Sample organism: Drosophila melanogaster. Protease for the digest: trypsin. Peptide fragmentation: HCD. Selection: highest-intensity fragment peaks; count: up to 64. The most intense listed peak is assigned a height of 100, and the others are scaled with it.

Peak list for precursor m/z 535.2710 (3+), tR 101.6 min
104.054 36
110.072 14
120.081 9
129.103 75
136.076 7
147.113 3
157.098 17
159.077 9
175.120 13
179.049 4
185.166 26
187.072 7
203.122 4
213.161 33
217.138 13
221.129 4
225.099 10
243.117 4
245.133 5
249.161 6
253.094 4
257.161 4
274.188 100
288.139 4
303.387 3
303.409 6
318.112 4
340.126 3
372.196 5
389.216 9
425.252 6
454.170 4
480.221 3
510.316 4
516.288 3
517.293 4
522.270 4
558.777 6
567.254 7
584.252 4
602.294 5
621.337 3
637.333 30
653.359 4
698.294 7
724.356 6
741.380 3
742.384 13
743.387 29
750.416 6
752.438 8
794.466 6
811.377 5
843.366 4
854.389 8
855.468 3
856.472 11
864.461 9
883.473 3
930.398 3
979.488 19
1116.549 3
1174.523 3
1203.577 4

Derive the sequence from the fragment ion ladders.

From precursor m/z 535.2710 and charge 3+, the neutral mass comes to 1602.791 Da.

With water plus a proton (19.018) as the starting point, the y ladder from the C-terminus reads:
y1 175.120: +156.102 = R
y2 274.188: +99.068 = V
y3 389.216: +115.028 = D
y5 637.333: +248.117 = a mass that would fit F + T
y6 750.416: +113.083 = L/I
y7 864.461: +114.045 = N
y8 979.488: +115.027 = D
y9 1116.549: +137.061 = H
y10 1203.577: +87.028 = S
Subtract the last y ion from the whole peptide (MH+): 400.22 = a gap of unknown composition

Start at 1.007 (a proton) and follow the b series from the N-terminus:
b 157.098: +156.091 = a mass that would fit R, or G + V
b 288.139: +131.041 = M
b 854.389: +566.250 = a gap of unknown composition

Between the cleavages of b 288.139 and y 1203.577, by the precursor mass: 113.09 = L/I

Together the steps give <gap 156.091>MLSHDNL<gap 248.117>DVR, with each open stretch written as its mass. Mass does not tell L from I, so L stands for either.

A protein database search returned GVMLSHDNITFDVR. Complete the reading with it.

156.091 = GV (calculated 156.090)
248.117 = TF (calculated 248.116)
Peptide mass: 1602.782 Da (calculated).

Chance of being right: 99%
Annotation:
* 175.120 = y1
* 274.188 = y2
* 389.216 = y3
* 637.333 = y5
* 750.416 = y6
* 864.461 = y7
* 979.488 = y8
* 1116.549 = y9
* 558.777 = y9 2+
* 1203.577 = y10
* 602.294 = y10 2+
* 724.356 = y12 2+
* 157.098 = b2
* 288.139 = b3
* 854.389 = b8
* 257.161 = y2-NH3
* 129.103 = a2
* 217.138 = int. ML-CO
* 225.099 = int. SH
* 245.133 = int. ML
* 253.094 = int. HD
* 340.126 = int. SHD
* 454.170 = int. SHDN
* 480.221 = int. HDNI
* 104.054 = imm(M)
* 110.072 = imm(H)
* 120.081 = imm(F)